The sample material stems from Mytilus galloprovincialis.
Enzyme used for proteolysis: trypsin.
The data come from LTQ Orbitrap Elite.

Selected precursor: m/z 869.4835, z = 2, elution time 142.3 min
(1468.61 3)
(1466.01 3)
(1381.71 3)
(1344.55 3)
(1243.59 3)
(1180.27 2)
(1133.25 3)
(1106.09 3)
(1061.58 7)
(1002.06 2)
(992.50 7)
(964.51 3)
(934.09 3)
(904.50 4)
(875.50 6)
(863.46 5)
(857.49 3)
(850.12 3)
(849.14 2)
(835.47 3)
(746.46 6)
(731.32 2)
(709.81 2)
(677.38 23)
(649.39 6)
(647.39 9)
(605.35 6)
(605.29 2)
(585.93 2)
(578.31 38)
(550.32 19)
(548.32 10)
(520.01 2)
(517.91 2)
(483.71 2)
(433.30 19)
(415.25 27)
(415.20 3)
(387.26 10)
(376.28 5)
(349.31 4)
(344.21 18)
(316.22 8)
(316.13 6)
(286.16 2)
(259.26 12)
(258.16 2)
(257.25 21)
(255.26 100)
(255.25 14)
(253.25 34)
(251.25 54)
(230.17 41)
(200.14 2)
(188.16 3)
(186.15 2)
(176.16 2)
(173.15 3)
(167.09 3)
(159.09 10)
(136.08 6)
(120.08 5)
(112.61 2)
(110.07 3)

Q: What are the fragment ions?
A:
136.08: imm. Y
159.09: imm. W
230.17: cleaved tag
316.22: a_1
344.21: b_1
376.28: y_1
387.26: a_2
415.20: int VWE
415.25: b_2
433.30: y_2
548.32: y_3
550.32: a_3
578.31: b_3
647.39: y_4
649.39: a_4
677.38: b_4
746.46: y_5
835.47: a_5
857.49: y_6-H2O
863.46: b_5
875.50: y_6
964.51: a_6
992.50: b_6
1061.58: y_7

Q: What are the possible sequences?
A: [TMT6plex]-NAYVWEVVDGK[TMT6plex]
ID confidence: very strong, 99%